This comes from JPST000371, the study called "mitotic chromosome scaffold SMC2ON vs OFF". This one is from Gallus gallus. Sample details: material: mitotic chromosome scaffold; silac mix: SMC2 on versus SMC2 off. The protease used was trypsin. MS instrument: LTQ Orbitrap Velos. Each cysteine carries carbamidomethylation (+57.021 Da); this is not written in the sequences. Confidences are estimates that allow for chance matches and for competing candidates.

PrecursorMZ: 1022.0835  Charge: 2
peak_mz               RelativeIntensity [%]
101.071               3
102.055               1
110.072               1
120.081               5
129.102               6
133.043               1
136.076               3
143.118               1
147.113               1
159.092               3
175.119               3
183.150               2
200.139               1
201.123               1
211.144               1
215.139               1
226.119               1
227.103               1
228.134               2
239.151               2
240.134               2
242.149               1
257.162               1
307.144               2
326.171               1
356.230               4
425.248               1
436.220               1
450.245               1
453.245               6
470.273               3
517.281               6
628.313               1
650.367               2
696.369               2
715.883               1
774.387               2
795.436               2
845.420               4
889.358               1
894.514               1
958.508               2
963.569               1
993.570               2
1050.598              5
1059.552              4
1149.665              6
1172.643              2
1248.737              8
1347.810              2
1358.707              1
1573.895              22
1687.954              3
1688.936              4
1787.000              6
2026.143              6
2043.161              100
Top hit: KQVNPEVVVSSLLSIFQR [secure, 99%]
PTMs: none
Precursor error: +0.0 ppm
Bond coverage: 11 of 17
Protein match: HEAT repeat-containing protein 1 (HEATR1, A0A8V0Y8Z0)
Position in protein: 625-642
Neutral mass: 2042.152 Da
Marked peaks: imm(Q) = 101.071; imm(E) = 102.055; imm(F) = 120.081; y1 = 175.119; b2-18 = 239.151; b2-17 = 240.134; b2 = 257.162; internal PEV = 326.171; b3 = 356.230; y3 = 450.245; b4-17 = 453.245; b4 = 470.273; y9-17^2 = 517.281; y5 = 650.367; b6 = 696.369; b7 = 795.436; b8 = 894.514; y8 = 963.569; b9 = 993.570; y9 = 1050.598; y10 = 1149.665; y11 = 1248.737; y12 = 1347.810; y14 = 1573.895; y15 = 1687.954; y16 = 1787.000; precursor = 2043.161